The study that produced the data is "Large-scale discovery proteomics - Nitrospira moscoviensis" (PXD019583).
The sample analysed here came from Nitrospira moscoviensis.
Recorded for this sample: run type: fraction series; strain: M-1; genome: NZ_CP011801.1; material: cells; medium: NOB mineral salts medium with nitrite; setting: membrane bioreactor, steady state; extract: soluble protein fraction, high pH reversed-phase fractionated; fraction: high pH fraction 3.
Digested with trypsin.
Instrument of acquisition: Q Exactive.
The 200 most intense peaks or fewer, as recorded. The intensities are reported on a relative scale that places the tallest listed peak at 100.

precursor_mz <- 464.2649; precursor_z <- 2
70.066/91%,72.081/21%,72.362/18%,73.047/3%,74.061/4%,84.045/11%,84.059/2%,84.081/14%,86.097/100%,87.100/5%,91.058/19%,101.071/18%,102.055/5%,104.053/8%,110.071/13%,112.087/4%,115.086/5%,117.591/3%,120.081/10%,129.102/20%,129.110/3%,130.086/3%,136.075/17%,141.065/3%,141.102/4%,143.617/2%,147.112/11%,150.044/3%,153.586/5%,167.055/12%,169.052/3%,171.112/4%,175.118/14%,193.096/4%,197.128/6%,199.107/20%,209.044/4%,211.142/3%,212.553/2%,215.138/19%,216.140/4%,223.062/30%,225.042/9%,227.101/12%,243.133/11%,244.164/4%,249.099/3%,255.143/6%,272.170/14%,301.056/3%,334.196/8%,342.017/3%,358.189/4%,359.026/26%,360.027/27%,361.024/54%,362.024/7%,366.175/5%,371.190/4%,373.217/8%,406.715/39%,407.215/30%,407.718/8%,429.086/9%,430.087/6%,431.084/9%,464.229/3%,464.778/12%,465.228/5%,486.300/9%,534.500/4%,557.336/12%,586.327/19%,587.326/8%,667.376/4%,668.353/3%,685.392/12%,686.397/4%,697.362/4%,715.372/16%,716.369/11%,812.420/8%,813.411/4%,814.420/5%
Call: LEQAITPR, very strong
Formula: C40H70N12O13
Precursor error: -3.5 ppm
Bonds covered: 6 of 7
Source protein: Pleiotropic regulatory protein (degT, A0A0K2GGR5)
Protein positions: 117-124
Taxon: Nitrospira moscoviensis
Measured neutral mass: 926.515 Da
Residues whose order the peaks leave open: L1-E2
Assignments: y1 at 175.118; y2 at 272.170; y3 at 373.217; y4 at 486.300; y5 at 557.336; y6 at 685.392; b2 at 243.133; b3 at 371.190; y2-NH3 at 255.143; y6-H2O++ at 334.196; a2 at 215.138; imm P at 70.066; imm T at 74.061; imm E-H2O at 84.045; imm L/I at 86.097; imm Q at 101.071; imm E at 102.055; imm R-NH3 at 112.087; imm L/I M+1 at 87.100; a2 M+1 at 216.140; y6 M+1 at 686.397